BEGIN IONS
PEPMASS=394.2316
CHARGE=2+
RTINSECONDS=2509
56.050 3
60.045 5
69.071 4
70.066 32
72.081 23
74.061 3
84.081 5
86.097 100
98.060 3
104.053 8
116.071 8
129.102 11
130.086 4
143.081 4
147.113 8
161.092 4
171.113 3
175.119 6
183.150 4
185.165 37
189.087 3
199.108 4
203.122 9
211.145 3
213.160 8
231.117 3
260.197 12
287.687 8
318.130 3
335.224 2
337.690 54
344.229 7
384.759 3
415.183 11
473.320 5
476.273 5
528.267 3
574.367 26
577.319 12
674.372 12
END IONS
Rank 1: IPTSEIK - probable, 95%
Elemental formula: C35H62N8O12 | Share of listed intensity explained: 64% | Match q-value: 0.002 | Observed mass: 786.449 Da
Peak assignments:
- 60.045: imm S
- 70.066: imm P
- 74.061: imm T
- 84.081: imm K-NH3
- 86.097: imm L/I
- 129.102: y1-H2O
- 130.086: y1-NH3
- 147.113: y1
- 161.092: int(TS-CO)
- 171.113: int(PT-CO)
- 183.150: a2
- 189.087: int(TS)
- 199.108: int(PT)
- 211.145: b2
- 260.197: y2
- 318.130: int(TSE)
- 337.690: y6 2+
- 415.183: int(PTSE)
- 476.273: y4
- 528.267: b5
- 577.319: y5
- 674.372: y6

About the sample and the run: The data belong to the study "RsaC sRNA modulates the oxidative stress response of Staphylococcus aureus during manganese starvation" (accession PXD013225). Source species: Staphylococcus aureus. Sample details: material: cytoplasmic proteins; method: label-free nanoLC-MS/MS. Enzymatic digestion was performed using trypsin.